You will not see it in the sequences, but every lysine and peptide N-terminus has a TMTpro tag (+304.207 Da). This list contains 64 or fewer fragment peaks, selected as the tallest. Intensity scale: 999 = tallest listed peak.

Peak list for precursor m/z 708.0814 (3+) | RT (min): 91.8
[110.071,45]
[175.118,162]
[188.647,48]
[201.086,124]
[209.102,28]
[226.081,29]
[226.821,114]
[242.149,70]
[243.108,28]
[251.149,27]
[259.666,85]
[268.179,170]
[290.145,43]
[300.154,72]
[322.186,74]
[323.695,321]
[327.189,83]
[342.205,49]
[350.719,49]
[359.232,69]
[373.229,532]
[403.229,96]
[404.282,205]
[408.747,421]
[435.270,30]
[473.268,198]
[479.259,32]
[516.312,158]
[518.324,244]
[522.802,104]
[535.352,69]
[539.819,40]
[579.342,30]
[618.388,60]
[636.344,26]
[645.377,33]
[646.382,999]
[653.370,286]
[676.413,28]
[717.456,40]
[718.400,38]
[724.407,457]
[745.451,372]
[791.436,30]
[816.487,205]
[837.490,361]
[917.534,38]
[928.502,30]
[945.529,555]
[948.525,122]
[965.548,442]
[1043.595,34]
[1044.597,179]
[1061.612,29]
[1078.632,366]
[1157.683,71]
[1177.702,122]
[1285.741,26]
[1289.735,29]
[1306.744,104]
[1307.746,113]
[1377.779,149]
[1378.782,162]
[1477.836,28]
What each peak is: y1 +R 175.118, y2 +D 290.145, y3 +L 403.229, y4 +L 516.312, y5 +H 653.370, y5^2 327.189, y6 +A 724.407, y7 +L 837.490, y8 +Q 965.548, y9 +L 1078.632, y9^2 539.819, y10 +V 1177.702, y11 +E 1306.744, y12 +A 1377.779, b1 +V 404.282, b2 +N 518.324, b3 +Q 646.382, b4 +V 745.451, b5 +A 816.487, b6 +E 945.529, b7 +V 1044.597, b8 +L 1157.683, b9 +Q 1285.741, y5-NH3 636.344, y8-NH3 948.525, y9-NH3 1061.612, b6-NH3 928.502, a3 618.388, a4 717.456, a6 917.534, internal AE 201.086, internal AH 209.102, internal LQ 242.149, internal NQ 243.108, internal HL 251.149, internal VAE 300.154, internal LAH 322.186, internal LAHL 435.270, internal HLLD 479.259, H immonium 110.071, y11 M+1 1307.746, y12 M+1 1378.782
What it could be:
* VNQVAEVLQLAHLLDR: confident
Modified residues: only the fixed ones
Molecular formula: C88[13C]7H161N25[15N]2O27
Precursor error: -0.3 ppm
Cleavages seen: 15 of 15
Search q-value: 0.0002
Stretches of unproven order: none

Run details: Proteins were digested with trypsin. The data come from Orbitrap Fusion Lumos.